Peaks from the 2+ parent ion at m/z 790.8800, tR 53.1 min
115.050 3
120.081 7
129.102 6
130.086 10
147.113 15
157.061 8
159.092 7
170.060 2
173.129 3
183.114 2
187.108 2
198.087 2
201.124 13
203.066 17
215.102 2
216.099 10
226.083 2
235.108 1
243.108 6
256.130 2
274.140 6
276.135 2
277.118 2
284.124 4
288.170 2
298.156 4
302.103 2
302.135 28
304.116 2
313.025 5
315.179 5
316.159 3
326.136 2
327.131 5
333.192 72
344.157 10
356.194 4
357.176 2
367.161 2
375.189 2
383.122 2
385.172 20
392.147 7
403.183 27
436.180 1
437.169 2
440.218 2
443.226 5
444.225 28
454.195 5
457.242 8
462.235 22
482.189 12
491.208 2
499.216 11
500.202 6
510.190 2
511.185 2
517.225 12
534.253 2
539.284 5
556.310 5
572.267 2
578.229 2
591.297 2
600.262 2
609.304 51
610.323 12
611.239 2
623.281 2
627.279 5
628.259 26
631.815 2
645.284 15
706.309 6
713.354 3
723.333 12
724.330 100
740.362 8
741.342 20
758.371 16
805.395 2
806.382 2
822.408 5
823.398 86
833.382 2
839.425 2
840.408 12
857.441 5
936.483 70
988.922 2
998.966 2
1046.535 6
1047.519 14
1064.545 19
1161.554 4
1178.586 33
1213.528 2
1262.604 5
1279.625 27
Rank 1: SDVTNQLVDFQ[Deamidated]WK
Match confidence: confident
Alternative assignments: none
PTMs: deamidation on Q11
Monoisotopic mass: 1579.7518 Da
Bond coverage: 11 of 12
Source protein: COMM domain-containing protein 6 (COMMD6, Q7Z4G1)
Observed mass: 1579.745 Da
Fragment matches:
  120.08 imm F
  129.10 y1-H2O
  130.09 y1-NH3
  147.11 y1
  159.09 imm W
  173.13 VT-CO internal
  183.11 VT-H2O internal
  187.11 DV-CO internal
  198.09 TN-H2O internal
  201.12 VT internal
  203.07 b2
  215.10 DV internal
  216.10 TN internal
  243.11 NQ internal
  274.14 a3
  277.12 FQ[Deamidated] internal
  284.12 b3-H2O
  302.14 b3
  315.18 y2-H2O
  333.19 y2
  344.16 TNQ internal
  356.19 NQL internal
  375.19 a4
  385.17 b4-H2O
  392.15 DFQ[Deamidated] internal
  403.18 b4
  443.23 VTNQ internal
  444.23 y3-H2O
  457.24 TNQL internal
  462.24 y3
  499.22 b5-H2O
  500.20 b5-NH3
  517.23 b5
  578.23 DFQ[Deamidated]W internal
  591.30 y4-H2O
  609.30 y4
  627.28 b6-H2O
  628.26 b6-NH3
  645.28 b6
  724.33 y5
  740.36 b7-H2O
  741.34 b7-NH3
  758.37 b7
  805.40 y6-H2O
  823.40 y6
  839.43 b8-H2O
  840.41 b8-NH3
  857.44 b8
  936.48 y7
  1046.54 y8-H2O
  1047.52 y8-NH3
  1064.55 y8
  1161.55 y9-NH3
  1178.59 y9
  1262.60 y10-NH3
  1279.63 y10

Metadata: Origin (species): Homo sapiens. The protein sample was treated with trypsin for digestion. Precursor fragmentation: HCD.